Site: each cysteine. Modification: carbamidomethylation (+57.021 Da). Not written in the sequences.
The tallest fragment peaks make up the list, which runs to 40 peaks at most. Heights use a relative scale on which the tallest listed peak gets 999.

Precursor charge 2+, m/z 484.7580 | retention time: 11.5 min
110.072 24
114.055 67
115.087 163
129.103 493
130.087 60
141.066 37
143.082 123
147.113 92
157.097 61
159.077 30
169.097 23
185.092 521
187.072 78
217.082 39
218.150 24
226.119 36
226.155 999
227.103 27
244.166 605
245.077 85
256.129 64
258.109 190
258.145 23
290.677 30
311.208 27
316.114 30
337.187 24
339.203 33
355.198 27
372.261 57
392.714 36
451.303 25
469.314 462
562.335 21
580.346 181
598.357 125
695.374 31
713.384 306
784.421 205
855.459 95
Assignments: 147.11 (y1) | 244.17 (y2) | 372.26 (y3) | 469.31 (y4) | 598.36 (y5) | 713.38 (y6) | 784.42 (y7) | 392.71 (y7++) | 855.46 (y8) | 114.06 (b1) | 185.09 (b2) | 256.13 (b3) | 129.10 (y1-H2O) | 130.09 (y1-NH3) | 226.16 (y2-H2O) | 451.30 (y4-H2O) | 580.35 (y5-H2O) | 290.68 (y5-H2O++) | 695.37 (y6-H2O) | 157.10 (a2) | 115.09 (internal AA-CO) | 143.08 (internal AA) | 159.08 (internal AD-CO) | 187.07 (internal AD) | 217.08 (internal DE-CO) | 227.10 (internal EP) | 245.08 (internal DE) | 258.11 (internal AAD) | 316.11 (internal ADE) | 337.19 (internal EPK-H2O) | 355.20 (internal EPK)
Candidate: [Acetyl]-AAADEPKPK
Confidence in the match: 99%
Modified residues: acetylation on the N-terminus
Molecular formula: C42H69N11O15
Monoisotopic mass: 967.4975 Da
Bonds covered: 8 of 8
Neutral mass: 967.501 Da

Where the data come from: Organism(s): Mus musculus. Recorded for this sample: strain: C57BL/6J; material: isolated lung alveolar type 2 cells; genotype: Sftpc I73T knock-in with Emc3 deletion in AT2 cells (I73T/CreERT;Emc3 flox/flox). The peptides come from proteins digested with trypsin. MS instrument: Q Exactive HF | fragmentation: HCD.